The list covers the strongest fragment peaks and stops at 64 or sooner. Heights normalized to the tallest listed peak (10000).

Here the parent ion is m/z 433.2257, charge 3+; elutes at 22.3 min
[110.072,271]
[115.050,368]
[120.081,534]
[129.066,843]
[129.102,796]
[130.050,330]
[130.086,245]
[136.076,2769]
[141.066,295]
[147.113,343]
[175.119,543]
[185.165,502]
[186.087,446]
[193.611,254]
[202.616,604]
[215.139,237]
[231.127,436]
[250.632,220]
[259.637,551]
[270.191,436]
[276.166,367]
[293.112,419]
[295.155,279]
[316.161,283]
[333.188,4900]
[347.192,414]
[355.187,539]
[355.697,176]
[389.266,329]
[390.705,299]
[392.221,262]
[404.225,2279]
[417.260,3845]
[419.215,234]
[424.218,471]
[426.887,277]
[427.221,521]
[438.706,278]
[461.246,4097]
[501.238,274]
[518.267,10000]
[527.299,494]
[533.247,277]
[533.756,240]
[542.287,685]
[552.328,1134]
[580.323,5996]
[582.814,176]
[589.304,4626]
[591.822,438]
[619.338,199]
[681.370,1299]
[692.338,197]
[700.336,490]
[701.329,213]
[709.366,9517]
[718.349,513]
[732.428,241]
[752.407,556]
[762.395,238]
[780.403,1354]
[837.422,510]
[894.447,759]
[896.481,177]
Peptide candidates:
* RIFYEAGGAGTR (99%)
PTMs: none
Theoretical neutral mass: 1296.6575 Da
Cleavages seen: 10 of 11
Observed mass: 1296.655 Da
Order not fixed by the main ion series: R1-I2
Assigned peaks: y1 at 175.119, y2 at 276.166, y3 at 333.188, y4 at 404.225, y4++ at 202.616, y5 at 461.246, y5++ at 231.127, y6 at 518.267, y6++ at 259.637, y7 at 589.304, y7++ at 295.155, y8 at 718.349, b2 at 270.191, b3 at 417.260, b4 at 580.323, b5 at 709.366, b5++ at 355.187, b6 at 780.403, b6++ at 390.705, b7 at 837.422, b7++ at 419.215, b8 at 894.447, y3-NH3 at 316.161, y4-H2O++ at 193.611, y6-NH3 at 501.238, y6-H2O++ at 250.632, y8-H2O at 700.336, b5-NH3 at 692.338, b6-H2O at 762.395, a3 at 389.266, a4 at 552.328, a5 at 681.370, a6 at 752.407, prec-H2O+++ at 427.221, int. GG at 115.050, int. AG at 129.066, int. AGG at 186.087, int. YE at 293.112, immonium F at 120.081, immonium Y at 136.076

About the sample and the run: Recorded for this sample: run type: standard. Method used for fragmentation: HCD. Sample: chemically synthesised peptides.